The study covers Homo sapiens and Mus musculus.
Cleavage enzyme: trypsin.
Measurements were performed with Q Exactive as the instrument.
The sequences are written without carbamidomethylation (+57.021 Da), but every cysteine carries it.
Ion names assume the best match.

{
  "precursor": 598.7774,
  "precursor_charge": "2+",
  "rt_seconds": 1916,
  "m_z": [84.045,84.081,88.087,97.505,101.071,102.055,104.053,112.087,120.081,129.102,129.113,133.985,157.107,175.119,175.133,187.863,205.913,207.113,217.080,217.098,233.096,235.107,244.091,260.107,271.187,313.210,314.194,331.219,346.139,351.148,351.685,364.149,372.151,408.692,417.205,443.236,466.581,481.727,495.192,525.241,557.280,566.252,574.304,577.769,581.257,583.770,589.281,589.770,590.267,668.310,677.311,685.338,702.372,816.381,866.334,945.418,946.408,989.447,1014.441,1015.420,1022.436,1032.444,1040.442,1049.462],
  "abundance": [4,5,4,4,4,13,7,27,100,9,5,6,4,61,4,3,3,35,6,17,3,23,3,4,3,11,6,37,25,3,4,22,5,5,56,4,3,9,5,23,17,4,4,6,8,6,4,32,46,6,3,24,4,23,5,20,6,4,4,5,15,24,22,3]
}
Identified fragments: F immonium 120.08, y1+ 175.12, y6++ 417.21, parent-NH3++ 590.27, y2+ 331.22, a2+ 207.11, parent-H2O++ 589.77, R-NH3 immonium 112.09, b3-H2O+ 346.14, y5-NH3+ 685.34, y8-NH3+ 1032.44, y8++ 525.24, y6-NH3+ 816.38, b2+ 235.11, b3+ 364.15, y7-NH3+ 945.42, y4-NH3+ 557.28, b2-H2O+ 217.10, b8+ 1022.44, E immonium 102.06, y2-H2O+ 313.21, y7++ 481.73, M immonium 104.05, SE internal 217.08, y2-NH3+ 314.19, b7+ 866.33, y6-NH3++ 408.69, R immonium 129.11, QNE internal 372.15, b4+ 495.19, y4+ 574.30, y5++ 351.69, Q immonium 101.07, E-H2O immonium 84.05, y1-H2O+ 157.11, MQ internal 260.11, y3-NH3+ 443.24, NE internal 244.09
Call: FSEMQNERR
P(correct): 0.99
Next best: none
Elemental formula: C48H77N17O17S; Theoretical neutral mass: 1195.5404 Da; Mass error: -0.1 ppm; Matched intensity: 84%; Bond coverage: 7 of 8; From protein: Poly(A) RNA polymerase, mitochondrial (MTPAP, Q9NVV4); Position in protein: 63-71; Measured neutral mass: 1195.540 Da; Order not fixed by the main ion series: N6-E7